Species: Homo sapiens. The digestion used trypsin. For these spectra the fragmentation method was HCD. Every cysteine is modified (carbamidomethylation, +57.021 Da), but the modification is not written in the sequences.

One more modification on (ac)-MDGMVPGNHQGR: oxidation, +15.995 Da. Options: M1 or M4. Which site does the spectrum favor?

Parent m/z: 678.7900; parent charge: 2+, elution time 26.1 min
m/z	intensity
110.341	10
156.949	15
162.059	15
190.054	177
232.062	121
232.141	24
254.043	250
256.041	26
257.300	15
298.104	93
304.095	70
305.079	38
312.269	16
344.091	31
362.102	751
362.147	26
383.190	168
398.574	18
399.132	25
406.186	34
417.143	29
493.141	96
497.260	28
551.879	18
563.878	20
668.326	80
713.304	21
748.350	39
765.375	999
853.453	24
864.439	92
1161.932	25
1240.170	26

Localized to M1: (ac)-M(ox)DGMVPGNHQGR. b1 at 190.054, b2 at 305.079 and b3 at 362.102 can be matched with the modification on M1, but not with it on M4.

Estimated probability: 0.99
What each peak is:
232.141 y2
497.260 y4
668.326 y6
765.375 y7
383.190 y7++
864.439 y8
190.054 b1
305.079 b2
362.102 b3
493.141 b4
748.350 y7-NH3
298.104 b3-CH4SO
344.091 b3-H2O
162.059 a1
304.095 int DGM
406.186 int PGNH